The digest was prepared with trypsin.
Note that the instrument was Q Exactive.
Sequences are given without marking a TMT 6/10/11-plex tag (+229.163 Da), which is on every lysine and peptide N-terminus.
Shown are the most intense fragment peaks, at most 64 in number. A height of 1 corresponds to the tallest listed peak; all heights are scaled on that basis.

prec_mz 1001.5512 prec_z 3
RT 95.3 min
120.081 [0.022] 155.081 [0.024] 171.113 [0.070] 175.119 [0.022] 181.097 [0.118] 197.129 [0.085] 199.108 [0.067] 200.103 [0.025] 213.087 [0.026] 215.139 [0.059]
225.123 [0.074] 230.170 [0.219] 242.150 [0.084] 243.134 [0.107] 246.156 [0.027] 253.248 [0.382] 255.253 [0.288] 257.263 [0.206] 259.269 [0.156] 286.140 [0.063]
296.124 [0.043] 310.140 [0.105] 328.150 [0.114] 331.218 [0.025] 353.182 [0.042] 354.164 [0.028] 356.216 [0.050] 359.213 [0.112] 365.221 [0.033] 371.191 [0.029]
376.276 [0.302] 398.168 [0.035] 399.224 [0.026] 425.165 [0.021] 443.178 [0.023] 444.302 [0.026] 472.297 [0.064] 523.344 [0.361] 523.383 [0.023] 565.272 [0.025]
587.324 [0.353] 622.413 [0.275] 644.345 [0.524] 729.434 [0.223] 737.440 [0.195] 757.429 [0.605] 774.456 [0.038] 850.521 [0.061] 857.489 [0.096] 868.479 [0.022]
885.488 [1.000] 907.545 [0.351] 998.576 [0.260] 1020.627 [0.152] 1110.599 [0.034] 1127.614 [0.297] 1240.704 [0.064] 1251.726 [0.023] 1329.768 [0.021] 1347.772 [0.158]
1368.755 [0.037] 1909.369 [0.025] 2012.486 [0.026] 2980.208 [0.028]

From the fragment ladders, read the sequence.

With a charge of 3+, the precursor at m/z 1001.5512 amounts to 3001.632 Da as a neutral molecule.

y series read C-terminus first; origin at water plus a proton (19.018):
y1 376.276: +357.258 = K(+229.16)
y2 523.344: +147.068 = F
y3 622.413: +99.069 = V
y4 737.440: +115.027 = D
y5 850.521: +113.081 = L/I
y6 907.545: +57.024 = G
y7 1020.627: +113.082 = L/I
y ion 1347.772: +327.145 = a gap that this step does not resolve
MH+ exceeds the last y ion by 1654.87, corresponding to a gap that this step does not resolve

b series (read from the N-terminus; start 1.007, a proton):
b1 359.213: +358.206 = E with the terminal +229.16
b2 472.297: +113.084 = L/I
b3 587.324: +115.027 = D
b4 644.345: +57.021 = G
b5 757.429: +113.084 = L/I
b6 885.488: +128.059 = Q
b7 998.576: +113.088 = L/I
b8 1127.614: +129.038 = E
b9 1240.704: +113.090 = L/I
b10 1368.755: +128.051 = Q

From b 1368.755, y 1347.772 and the neutral mass: 287.12 = possibly T + W (order not shown)

From these steps alone: ELDGLQLELQ[287.12][327.145]LGLDVFK. Read L as L or I.

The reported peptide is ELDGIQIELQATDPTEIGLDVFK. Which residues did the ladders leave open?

287.12 Da is ATD, whose residues add up to 287.112.
327.145 Da is PTE, whose residues add up to 327.143.
Total: 3001.627 Da calculated, 3001.632 Da from the precursor.

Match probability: 99%
Assignments:
F immonium: 120.081
GI internal: 171.113
PT-H2O internal: 181.097
PT internal: 199.108
QA internal: 200.103
DP internal: 213.087
IE-CO internal: 215.139
IE-H2O internal: 225.123
intact tag: 230.170
IQ internal: 242.150
IE internal: 243.134
LDG internal: 286.140
PTE-H2O internal: 310.140
PTE internal: 328.150
a(1): 331.218
QIE-H2O internal: 353.182
IEL internal: 356.216
b(1): 359.213
QIE internal: 371.191
y(1): 376.276
LDGI internal: 399.224
DPTE internal: 443.178
a(2): 444.302
b(2): 472.297
y(2): 523.344
b(3): 587.324
y(3): 622.413
b(4): 644.345
a(5): 729.434
y(4): 737.440
b(5): 757.429
y(5): 850.521
a(6): 857.489
b(6): 885.488
y(6): 907.545
b(7): 998.576
y(7): 1020.627
b(8): 1127.614
b(9): 1240.704
y(10)-H2O: 1329.768
y(10): 1347.772
b(10): 1368.755